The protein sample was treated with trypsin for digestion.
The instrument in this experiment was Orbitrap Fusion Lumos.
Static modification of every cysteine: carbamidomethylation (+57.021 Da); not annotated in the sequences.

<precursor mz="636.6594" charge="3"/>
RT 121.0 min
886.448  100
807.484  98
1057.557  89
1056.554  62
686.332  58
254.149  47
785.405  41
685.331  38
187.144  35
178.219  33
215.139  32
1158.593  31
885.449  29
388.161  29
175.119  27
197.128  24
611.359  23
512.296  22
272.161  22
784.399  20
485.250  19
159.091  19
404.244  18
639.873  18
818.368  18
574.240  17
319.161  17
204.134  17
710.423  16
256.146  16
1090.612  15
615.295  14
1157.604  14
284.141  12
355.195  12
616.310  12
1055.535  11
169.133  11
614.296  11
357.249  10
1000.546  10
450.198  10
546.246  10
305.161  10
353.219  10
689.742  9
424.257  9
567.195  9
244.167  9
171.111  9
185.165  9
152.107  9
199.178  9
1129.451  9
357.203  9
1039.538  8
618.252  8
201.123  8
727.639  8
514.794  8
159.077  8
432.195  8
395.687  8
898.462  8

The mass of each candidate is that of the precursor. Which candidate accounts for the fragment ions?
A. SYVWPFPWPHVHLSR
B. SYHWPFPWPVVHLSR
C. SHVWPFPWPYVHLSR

Option B: SYHWPFPWPVVHLSR. Number of matched b and y ions: 3 for A, 10 for B and 4 for C.

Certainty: 99%
Annotated peaks: {"y_7+": 807.484, "b_3+": 388.161, "y_1+": 175.119, "y_5+": 611.359, "y_4+": 512.296, "imm. W": 159.091, "y_7++": 404.244, "b_6+": 818.368, "b_4+": 574.240, "y_6+": 710.423, "y_9+": 1090.612, "a_4+": 546.246}